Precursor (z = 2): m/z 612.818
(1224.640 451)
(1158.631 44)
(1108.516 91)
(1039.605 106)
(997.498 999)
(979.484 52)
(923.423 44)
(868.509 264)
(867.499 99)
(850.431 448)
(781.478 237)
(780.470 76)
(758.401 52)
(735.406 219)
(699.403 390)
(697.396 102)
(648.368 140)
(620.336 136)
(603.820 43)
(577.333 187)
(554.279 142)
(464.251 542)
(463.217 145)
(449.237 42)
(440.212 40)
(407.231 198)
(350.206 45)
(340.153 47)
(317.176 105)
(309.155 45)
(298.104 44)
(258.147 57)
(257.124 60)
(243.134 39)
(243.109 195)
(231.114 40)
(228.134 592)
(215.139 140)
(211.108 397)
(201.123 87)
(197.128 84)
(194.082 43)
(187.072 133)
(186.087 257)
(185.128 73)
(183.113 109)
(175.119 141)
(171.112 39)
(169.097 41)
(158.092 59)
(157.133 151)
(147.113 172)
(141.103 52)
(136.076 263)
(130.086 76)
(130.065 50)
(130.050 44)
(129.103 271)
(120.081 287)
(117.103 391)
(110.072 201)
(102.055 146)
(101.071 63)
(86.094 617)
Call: VQFN[+0.9840]SALGPYK
How sure: 99%
Could also be: n/a
PTMs: deamidation on N4 | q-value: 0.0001 | Organism: Sordaria macrospora | Order not shown by the fragments: V1-Q2, P9-Y10
Assigned peaks:
- 86.094: L/I immonium
- 101.071: Q immonium
- 120.081: F immonium
- 129.103: y1-H2O+
- 130.086: y1-NH3+
- 136.076: Y immonium
- 147.113: y1+
- 157.133: internal AL-CO
- 171.112: internal LG
- 185.128: internal AL
- 211.108: b2-NH3+
- 228.134: b2+
- 407.231: y3+
- 464.251: y4+
- 554.279: y10-H2O++
- 577.333: y5+
- 648.368: y6+
- 735.406: y7+
- 850.431: y8+
- 979.484: y9-H2O+
- 997.498: y9+

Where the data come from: Sampled organism(s): Sordaria macrospora. Conditions of this sample: strain: R19027 (wild type); genotype: wild type; genome: PRJNA391581; material: mycelium; time: 7 days; medium: BMM liquid medium; method: trypsin digestion, pH 8. enzyme=trypsin.